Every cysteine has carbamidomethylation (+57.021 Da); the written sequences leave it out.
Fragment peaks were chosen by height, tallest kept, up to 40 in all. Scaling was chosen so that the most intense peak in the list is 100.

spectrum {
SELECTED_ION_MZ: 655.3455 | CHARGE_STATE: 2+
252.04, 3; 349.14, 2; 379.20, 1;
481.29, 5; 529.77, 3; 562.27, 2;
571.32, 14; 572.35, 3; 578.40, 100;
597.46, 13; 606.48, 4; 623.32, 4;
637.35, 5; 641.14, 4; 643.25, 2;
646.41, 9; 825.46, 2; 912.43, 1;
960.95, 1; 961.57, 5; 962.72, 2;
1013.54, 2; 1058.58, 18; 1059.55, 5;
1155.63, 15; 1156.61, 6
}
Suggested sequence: GPPPPPTASEPTR[+6.0201] [probable, 90%]
Calculated mass: 1308.6769 Da | Precursor error: -0.4 ppm | Matched intensity: 75% | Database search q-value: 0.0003 | Protein: Transcription elongation regulator 1 (TCERG1, O14776) | Location: 1082-1094 | Observed mass: 1308.676 Da
Fragment ions: 379.20 y3 +PTR[+6.0201]; 961.57 y9; 481.29 y9++; 1058.58 y10 +P; 529.77 y10++; 1155.63 y11 +P; 578.40 y11++; 252.04 b3 +GPP; 349.14 b4 +P; 646.41 p-H2O++; 962.72 y9 13C; 1059.55 y10 13C; 1156.61 y11 13C

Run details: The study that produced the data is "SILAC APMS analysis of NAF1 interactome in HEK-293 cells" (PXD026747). Species of origin: Homo sapiens. Digested with trypsin. Acquisition instrument: LTQ Orbitrap Elite. MS2 resolution: low (0.5 m/z tolerance).